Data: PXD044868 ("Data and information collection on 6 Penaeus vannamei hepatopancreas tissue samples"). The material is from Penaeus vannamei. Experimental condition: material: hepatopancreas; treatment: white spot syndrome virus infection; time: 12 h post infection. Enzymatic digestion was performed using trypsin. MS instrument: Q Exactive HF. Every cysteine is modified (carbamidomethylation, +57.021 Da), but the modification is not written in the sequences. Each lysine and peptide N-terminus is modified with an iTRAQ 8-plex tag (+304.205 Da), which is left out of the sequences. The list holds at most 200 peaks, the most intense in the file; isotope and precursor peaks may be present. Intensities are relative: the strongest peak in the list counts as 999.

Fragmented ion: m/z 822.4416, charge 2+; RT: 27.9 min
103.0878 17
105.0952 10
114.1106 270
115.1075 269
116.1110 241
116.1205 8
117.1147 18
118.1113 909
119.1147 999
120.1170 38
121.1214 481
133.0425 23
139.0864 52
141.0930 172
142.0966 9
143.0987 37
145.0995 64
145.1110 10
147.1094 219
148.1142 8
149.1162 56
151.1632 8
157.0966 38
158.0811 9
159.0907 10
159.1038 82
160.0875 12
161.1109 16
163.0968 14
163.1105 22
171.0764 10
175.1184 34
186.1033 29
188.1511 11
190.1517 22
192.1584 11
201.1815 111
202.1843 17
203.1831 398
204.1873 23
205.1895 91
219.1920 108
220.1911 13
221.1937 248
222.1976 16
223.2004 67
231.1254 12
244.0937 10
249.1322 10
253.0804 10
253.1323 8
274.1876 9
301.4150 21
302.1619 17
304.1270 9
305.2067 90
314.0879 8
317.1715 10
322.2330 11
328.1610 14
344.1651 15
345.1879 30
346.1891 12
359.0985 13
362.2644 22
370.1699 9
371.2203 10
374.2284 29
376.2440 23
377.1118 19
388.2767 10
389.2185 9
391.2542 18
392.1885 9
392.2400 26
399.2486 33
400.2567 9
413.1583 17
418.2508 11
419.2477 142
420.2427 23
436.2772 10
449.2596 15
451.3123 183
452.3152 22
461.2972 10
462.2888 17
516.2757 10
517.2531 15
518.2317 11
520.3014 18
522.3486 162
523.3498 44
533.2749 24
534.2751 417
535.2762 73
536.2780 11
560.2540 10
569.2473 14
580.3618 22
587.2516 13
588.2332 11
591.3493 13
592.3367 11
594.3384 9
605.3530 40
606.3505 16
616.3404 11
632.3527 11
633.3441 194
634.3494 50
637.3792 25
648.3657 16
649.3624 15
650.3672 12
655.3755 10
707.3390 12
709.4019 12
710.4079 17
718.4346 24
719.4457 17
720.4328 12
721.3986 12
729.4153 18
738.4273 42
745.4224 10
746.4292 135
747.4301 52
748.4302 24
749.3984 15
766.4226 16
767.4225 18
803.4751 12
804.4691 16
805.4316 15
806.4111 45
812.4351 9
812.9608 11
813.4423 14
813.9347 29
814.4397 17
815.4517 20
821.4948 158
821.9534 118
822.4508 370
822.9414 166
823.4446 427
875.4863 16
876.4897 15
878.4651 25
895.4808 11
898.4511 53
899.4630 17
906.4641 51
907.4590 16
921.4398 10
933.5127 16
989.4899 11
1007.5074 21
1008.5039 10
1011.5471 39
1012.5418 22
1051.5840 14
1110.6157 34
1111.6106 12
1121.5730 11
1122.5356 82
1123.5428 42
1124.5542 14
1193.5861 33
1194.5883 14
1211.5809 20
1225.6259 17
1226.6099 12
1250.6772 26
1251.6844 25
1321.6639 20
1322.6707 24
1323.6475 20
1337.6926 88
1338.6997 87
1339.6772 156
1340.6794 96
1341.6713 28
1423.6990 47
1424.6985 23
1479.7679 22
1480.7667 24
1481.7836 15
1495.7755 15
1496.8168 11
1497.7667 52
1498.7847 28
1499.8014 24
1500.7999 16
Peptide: NDVLCTDAK
P(correct): 0.99
Could also be: n/a
Elemental formula: C55[13C]14H118N18[15N]2O23S
Error: -7.5 ppm
Share of listed intensity explained: 51%
Bonds covered: 8 of 8
From protein: C-type lectin (C7M84_007127, A0A3R7M7S8)
Location: 176-184
Species: Penaeus vannamei
Precursor neutral mass: 1642.869 Da
Peptide ends: one end was not made by the enzyme
Order taken from the database: none
Marked peaks: 119.1147 is reporter ion | 118.1113 is reporter ion | 121.1214 is reporter ion | 534.2751 is b2 | 114.1106 is reporter ion | 115.1075 is reporter ion | 116.1110 is reporter ion | 633.3441 is b3 | 451.3123 is y1 | 522.3486 is y2 | 419.2477 is b1 | 746.4292 is b4 | 1122.5356 is b7 | 535.2762 is b2+i | 898.4511 is y5 | 747.4301 is b4+i | 906.4641 is b5 | 634.3494 is b3+i | 523.3498 is y2+i | 738.4273 is y4 | 1123.5428 is b7+i | 605.3530 is a3 | 1011.5471 is y6 | 120.1170 is reporter ion | 1110.6157 is y7 | 1193.5861 is b8 | 813.9347 is precursor-NH3^2 | 878.4651 is a5 | 637.3792 is y3 | 718.4346 is a4 | 748.4302 is b4+2i | 133.0425 is imm C(cam) | 452.3152 is y1+i | 1012.5418 is y6+i | 1007.5074 is b6 | 377.1118 is int CTD | 391.2542 is a1 | 729.4153 is b4-NH3 | 117.1147 is reporter ion | 1225.6259 is y8 | 814.4397 is precursor-NH3^2+i | 606.3505 is a3+i | 517.2531 is b2-NH3 | 1124.5542 is b7+2i | 1194.5883 is b8+i | 813.4423 is precursor-H2O^2 | 359.0985 is int CTD-H2O | 721.3986 is y4-NH3 | 720.4328 is y4-H2O | 1111.6106 is y7+i | 536.2780 is b2+2i | 989.4899 is b6-H2O | 516.2757 is b2-H2O | 1008.5039 is b6+i | 116.1205 is reporter ion